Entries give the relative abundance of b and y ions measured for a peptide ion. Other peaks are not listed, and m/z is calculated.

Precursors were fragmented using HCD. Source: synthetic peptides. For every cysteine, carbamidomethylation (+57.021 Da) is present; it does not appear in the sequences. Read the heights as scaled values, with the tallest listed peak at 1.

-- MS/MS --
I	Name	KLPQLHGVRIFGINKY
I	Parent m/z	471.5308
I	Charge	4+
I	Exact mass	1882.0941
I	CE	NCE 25
M/Z	Abundance	Annotation
182.081	0.111	y1
547.979	1.000	y14 3+
583.838	0.111	y10 2+
585.674	0.222	y15 3+

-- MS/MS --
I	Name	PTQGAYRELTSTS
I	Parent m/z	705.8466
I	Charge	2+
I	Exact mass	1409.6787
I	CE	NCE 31
M/Z	Abundance	Annotation
106.050	0.050	y1
199.108	0.570	b2
207.098	0.480	y2
294.130	0.120	y3
327.166	0.460	b3
384.188	0.200	b4
395.177	0.080	y4
452.220	0.100	b8 2+
455.225	0.120	b5
508.762	0.200	b9 2+
559.285	0.410	b10 2+
602.801	0.240	b11 2+
606.796	0.090	y11 2+
618.288	0.040	b6
653.325	0.140	b12 2+
657.320	0.060	y12 2+
774.389	0.070	b7
793.405	0.130	y7
903.432	0.120	b8
956.468	0.280	y8
1016.516	0.320	b9
1027.505	0.150	y9
1084.527	1.000	y10
1117.564	0.280	b10
1204.596	0.200	b11
1212.585	0.750	y11
1305.643	0.040	b12
1313.633	0.470	y12

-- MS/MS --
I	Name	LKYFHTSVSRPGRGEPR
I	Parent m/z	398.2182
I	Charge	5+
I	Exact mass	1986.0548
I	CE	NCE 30
M/Z	Abundance	Annotation
175.119	0.070	y1
242.186	0.040	b2
256.809	0.020	y7 3+
272.172	0.810	y2
336.183	0.010	y6 2+
337.853	0.020	y9 3+
345.192	0.030	b5 2+
355.191	0.240	b9 3+
370.876	0.040	y10 3+
384.709	0.160	y7 2+
399.886	0.300	y11 3+
401.214	0.010	y3
405.250	0.020	b3
407.224	0.010	b10 3+
433.569	1.000	y12 3+
439.232	0.020	b7 2+
458.236	0.050	y4
479.255	0.980	y13 3+
506.276	0.030	y9 2+
528.278	0.840	y14 3+
532.282	0.010	b9 2+
555.810	0.040	y10 2+
582.633	0.550	y15 3+
599.326	0.100	y11 2+
649.850	0.200	y12 2+
718.379	0.030	y13 2+

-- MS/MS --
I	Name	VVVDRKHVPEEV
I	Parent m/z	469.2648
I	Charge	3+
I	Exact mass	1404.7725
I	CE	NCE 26
M/Z	Abundance	Annotation
118.086	0.260	y1
199.144	0.180	b2
247.129	0.020	y2
413.239	0.010	b4
417.751	0.020	b7 2+
467.285	0.120	b8 2+
473.224	0.200	y4
497.277	0.040	y8 2+
515.811	0.020	b9 2+
554.791	0.060	y9 2+
572.293	0.030	y5
580.333	0.290	b10 2+
604.325	0.930	y10 2+
644.854	1.000	b11 2+
653.859	0.450	y11 2+
697.436	0.020	b6
709.352	0.010	y6
834.494	0.100	b7
933.563	0.100	b8